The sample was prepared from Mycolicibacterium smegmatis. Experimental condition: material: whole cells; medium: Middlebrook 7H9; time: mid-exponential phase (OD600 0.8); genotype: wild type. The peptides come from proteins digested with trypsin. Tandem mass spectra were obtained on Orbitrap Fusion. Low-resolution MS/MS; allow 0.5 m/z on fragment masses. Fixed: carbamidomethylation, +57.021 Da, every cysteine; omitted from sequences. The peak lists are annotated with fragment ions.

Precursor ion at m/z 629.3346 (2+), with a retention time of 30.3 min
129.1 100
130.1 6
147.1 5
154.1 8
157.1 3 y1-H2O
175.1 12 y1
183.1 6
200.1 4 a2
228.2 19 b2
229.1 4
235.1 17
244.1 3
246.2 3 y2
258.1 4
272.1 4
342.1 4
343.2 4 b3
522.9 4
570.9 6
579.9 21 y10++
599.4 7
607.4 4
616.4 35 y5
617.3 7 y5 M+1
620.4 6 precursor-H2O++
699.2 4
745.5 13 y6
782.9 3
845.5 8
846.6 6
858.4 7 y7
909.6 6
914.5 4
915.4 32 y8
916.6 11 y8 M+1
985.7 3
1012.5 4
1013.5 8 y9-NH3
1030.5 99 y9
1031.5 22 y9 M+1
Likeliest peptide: VKN(+0.98)GLEPCIAR
Estimated probability: 99%
Mods: deamidation on N3; Monoisotopic mass: 1256.6547 Da; Precursor mass error: -0.0 ppm; Matched intensity: 58%; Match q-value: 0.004; Organism: Mycolicibacterium smegmatis; Order not fixed by the main ion series: P7-I9